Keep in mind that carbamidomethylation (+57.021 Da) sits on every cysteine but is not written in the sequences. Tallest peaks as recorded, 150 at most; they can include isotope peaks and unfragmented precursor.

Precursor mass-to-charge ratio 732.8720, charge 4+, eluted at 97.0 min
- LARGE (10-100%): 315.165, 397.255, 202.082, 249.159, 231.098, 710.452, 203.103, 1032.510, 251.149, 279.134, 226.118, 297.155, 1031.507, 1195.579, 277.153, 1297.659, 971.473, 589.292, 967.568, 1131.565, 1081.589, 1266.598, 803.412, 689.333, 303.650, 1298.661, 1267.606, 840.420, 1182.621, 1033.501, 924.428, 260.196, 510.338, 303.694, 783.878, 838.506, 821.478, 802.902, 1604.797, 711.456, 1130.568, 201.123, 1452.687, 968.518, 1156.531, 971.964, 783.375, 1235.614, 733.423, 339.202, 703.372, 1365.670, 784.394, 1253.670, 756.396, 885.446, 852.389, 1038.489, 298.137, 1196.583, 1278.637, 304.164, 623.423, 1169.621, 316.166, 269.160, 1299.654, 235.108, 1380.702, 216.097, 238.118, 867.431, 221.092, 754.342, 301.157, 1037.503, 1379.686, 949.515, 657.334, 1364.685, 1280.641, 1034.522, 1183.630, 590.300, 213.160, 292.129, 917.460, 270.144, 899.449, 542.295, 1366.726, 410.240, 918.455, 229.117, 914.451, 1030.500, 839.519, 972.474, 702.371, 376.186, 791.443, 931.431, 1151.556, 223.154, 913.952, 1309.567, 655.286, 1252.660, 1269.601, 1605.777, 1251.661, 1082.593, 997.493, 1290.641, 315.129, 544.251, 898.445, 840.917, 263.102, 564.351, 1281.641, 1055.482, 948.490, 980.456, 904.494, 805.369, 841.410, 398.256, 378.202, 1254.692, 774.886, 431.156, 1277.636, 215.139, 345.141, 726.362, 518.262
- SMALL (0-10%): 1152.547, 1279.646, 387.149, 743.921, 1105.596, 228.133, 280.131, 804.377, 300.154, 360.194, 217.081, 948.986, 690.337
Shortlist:
* NSLYLTMLGHDVTSVDTNEQSLIHLK, 90%
Modified residues: none
Elemental formula: C127H206N34O43S
Error: -3.7 ppm
Matched intensity: 30%
Bond coverage: 13 of 25
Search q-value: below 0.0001
Protein match: SAM-dependent methyltransferase TehB (tehB, A0AAX1K4Z2)
Protein positions: 140-165
Taxon: Streptococcus mutans
Fragment assignments:
| m/z | ion |
|---|---|
| 202.082 | b2+ |
| 260.196 | y2+ |
| 297.155 | b3-H2O+ |
| 298.137 | b3-NH3+ |
| 315.165 | b3+ |
| 316.166 | b3+ 13C |
| 345.141 | int. TNE |
| 378.202 | int. YLT |
| 397.255 | y3+ |
| 398.256 | y3+ 13C |
| 510.338 | y4+ |
| 623.423 | y5+ |
| 710.452 | y6+ |
| 711.456 | y6+ 13C |
| 784.394 | y14-NH3++ |
| 821.478 | y7-NH3+ |
| 838.506 | y7+ |
| 924.428 | b17++ |
| 967.568 | y8+ |
| 1081.589 | y9+ |
| 1082.593 | y9+ 13C |
| 1130.568 | b10+ |
| 1182.621 | y10+ |
| 1183.630 | y10+ 13C |
| 1266.598 | b23++ |
| 1280.641 | y11-NH3+ |
| 1281.641 | y11-NH3+ 13C |
| 1297.659 | y11+ |
| 1298.661 | y11+ 13C |
| 1299.654 | y11+ 13C2 |
| 1379.686 | y12-NH3+ |
Probably mixed in: AAIDFLNSSFVNLENKEER/3 at m/z 732.70, with b5+ 518.262, y6+ 804.377, y7+ 917.460, y8+ 1031.507, y10+ 1277.636, y11+ 1364.685

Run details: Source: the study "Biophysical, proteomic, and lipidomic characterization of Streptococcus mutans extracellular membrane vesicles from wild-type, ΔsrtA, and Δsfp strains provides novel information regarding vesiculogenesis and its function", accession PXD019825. Derived from Streptococcus mutans serotype C. Sample details: material: cytoplasmic membrane; medium: Terleckyj defined medium; genotype: wild type. Proteins were proteolysed with trypsin. Instrument for these spectra: Q Exactive HF.